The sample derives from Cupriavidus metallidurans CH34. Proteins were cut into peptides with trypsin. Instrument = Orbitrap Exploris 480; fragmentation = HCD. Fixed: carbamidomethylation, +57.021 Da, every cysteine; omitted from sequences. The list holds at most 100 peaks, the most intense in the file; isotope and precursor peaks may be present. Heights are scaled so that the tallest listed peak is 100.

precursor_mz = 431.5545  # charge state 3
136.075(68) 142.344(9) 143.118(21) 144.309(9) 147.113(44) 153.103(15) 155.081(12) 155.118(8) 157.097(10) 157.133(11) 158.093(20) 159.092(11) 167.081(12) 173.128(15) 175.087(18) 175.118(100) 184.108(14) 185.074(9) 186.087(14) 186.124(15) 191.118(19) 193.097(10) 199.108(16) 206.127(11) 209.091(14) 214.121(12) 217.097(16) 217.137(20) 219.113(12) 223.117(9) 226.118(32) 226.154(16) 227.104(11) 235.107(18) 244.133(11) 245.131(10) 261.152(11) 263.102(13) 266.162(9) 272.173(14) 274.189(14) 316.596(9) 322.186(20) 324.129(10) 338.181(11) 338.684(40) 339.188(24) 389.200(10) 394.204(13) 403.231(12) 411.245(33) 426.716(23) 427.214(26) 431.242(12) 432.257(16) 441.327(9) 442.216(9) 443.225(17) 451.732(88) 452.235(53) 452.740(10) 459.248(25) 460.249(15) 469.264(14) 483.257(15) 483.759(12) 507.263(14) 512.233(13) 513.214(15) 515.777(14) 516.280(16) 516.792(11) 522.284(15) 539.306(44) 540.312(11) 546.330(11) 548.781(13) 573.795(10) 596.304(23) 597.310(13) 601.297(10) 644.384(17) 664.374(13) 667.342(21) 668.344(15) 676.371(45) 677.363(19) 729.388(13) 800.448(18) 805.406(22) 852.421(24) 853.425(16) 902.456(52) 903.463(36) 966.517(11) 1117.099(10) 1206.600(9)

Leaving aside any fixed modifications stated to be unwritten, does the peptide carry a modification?
None to report.

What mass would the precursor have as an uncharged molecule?
Neutral mass = 3 × (m/z − 1.00728) = 1291.642 Da.

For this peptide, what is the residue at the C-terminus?
Arginine, R.

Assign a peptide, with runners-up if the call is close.
FDKPEHQHVR
P(correct): 0.99

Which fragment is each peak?
| m/z | ion |
|---|---|
| 175.12 | y1+ |
| 451.73 | y7++ |
| 452.24 | y7++ M+1 |
| 902.46 | y7+ |
| 676.37 | y5+ |
| 539.31 | y4+ |
| 338.68 | y5++ |
| 903.46 | y7+ M+1 |
| 411.25 | y3+ |
| 339.19 | y5++ M+1 |
| 805.41 | y6+ |
| 158.09 | y1-NH3+ |
| 235.11 | a2+ |
| 443.23 | y7-NH3++ |
| 516.28 | y8++ M+1 |
| 522.28 | y4-NH3+ |
| 515.78 | y8++ |
| 507.26 | y8-NH3++ |
| 274.19 | y2+ |
| 394.20 | y6-H2O++ |
| 263.10 | b2+ |
| 206.13 | y3++ |
| 540.31 | y4+ M+1 |
| 452.74 | y7++ M+2 |

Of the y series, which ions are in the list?
y1, y2, y3, y4, y5, y6, y7 and y8.

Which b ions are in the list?
b2.

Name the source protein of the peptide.
YCII-related domain-containing protein (Rmet_4679, Q1LE85), residues 8 to 17.

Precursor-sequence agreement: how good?
The calculated value is m/z 431.5547, and the resulting error is -0.4 ppm.